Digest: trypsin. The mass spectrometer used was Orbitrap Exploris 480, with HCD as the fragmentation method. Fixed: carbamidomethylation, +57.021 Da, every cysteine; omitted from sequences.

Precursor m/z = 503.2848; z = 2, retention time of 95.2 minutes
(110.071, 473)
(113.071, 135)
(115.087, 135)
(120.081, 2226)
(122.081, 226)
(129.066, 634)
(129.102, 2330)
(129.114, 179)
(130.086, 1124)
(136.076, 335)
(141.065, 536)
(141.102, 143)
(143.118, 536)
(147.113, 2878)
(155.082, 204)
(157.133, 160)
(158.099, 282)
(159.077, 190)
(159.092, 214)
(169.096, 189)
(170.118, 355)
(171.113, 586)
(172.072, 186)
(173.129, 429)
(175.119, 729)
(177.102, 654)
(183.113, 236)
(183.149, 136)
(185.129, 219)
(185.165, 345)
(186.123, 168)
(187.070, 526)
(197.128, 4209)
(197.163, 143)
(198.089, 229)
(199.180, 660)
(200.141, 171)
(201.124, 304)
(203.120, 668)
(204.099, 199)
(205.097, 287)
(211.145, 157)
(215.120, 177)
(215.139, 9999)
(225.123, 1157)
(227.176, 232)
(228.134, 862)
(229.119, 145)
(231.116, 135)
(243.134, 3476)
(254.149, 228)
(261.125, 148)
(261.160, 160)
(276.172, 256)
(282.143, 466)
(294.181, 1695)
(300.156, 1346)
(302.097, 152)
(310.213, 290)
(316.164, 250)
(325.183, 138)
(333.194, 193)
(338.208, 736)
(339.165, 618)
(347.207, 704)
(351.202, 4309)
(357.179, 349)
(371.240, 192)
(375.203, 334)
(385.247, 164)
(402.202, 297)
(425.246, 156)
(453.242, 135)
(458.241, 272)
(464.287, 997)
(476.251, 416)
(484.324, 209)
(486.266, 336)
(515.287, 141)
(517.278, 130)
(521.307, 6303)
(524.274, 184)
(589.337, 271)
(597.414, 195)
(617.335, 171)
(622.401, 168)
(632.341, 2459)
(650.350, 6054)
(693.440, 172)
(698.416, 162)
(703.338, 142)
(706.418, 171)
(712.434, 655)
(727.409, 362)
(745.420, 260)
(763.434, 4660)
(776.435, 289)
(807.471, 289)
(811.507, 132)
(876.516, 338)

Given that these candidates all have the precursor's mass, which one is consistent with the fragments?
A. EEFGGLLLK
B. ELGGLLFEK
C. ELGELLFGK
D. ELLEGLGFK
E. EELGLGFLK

Candidate D. b and y ions that find a matching peak: 2 for A, 7 for B, 8 for C, 10 for D and 3 for E.

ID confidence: 99%
Identified fragments: 120.081 imm F, 129.102 y1-H2O, 130.086 y1-NH3, 143.118 internal GL-CO, 147.113 y1, 159.077 internal EG-CO, 171.113 internal GL, 177.102 internal GF-CO, 187.070 internal EG, 199.180 internal LL-CO, 205.097 internal GF, 215.139 a2, 225.123 b2-H2O, 227.176 internal LL, 228.134 internal GLG, 243.134 b2, 261.160 y5 2+, 276.172 y2-H2O, 282.143 internal LEG-H2O, 294.181 y2, 300.156 internal LEG, 333.194 y3-H2O, 338.208 b3-H2O, 351.202 y3, 357.179 internal EGLG, 375.203 internal GLGF, 464.287 y4, 521.307 y5, 524.274 b5-H2O, 632.341 y6-H2O, 650.350 y6, 745.420 y7-H2O, 763.434 y7, 876.516 y8